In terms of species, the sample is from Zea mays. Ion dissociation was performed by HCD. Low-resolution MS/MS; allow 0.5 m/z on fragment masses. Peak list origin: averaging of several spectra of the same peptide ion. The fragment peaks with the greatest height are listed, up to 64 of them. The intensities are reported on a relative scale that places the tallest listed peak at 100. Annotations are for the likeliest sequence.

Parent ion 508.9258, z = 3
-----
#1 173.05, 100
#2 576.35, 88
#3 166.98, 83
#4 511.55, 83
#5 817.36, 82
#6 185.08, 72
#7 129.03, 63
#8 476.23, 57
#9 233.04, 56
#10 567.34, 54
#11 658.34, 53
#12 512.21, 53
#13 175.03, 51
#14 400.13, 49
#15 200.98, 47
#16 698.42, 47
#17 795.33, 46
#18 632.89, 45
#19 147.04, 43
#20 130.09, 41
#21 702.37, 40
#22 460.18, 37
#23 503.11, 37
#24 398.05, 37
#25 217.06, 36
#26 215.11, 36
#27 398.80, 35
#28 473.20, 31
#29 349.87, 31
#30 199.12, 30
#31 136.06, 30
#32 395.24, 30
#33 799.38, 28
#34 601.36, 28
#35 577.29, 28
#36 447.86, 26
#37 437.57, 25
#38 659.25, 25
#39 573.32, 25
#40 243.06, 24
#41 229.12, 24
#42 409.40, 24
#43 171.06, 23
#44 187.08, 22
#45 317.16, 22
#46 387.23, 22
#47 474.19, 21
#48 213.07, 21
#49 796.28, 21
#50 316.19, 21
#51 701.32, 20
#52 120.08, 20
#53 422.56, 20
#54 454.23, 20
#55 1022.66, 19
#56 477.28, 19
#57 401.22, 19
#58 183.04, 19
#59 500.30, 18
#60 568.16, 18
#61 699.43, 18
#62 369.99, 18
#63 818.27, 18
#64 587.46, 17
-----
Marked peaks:
  147.04 y1
  317.16 y3
  454.23 y4
  658.34 y6
  795.33 y7
  398.05 y7(2+)
  447.86 y8(2+)
  476.23 y9(2+)
  511.55 y10(2+)
  576.35 y11(2+)
  632.89 y12(2+)
  698.42 y13(2+)
  316.19 b6(2+)
  129.03 y1-18
  233.04 a2
  243.06 b2-18 or y2-17
  422.56 b12(3+) or y12(3+)
  120.08 immonium F
  659.25 y6+i
  796.28 y7+i
Hits:
- EMIEAGVHFGHGIK	99%
Modifications: none | Elemental formula: C68H105N19O19S | Protein match: Small ribosomal subunit protein uS2c (rps2, P16037) | Protein positions: 12-25 | Residues the ladder does not order: F9-G10, G12-I13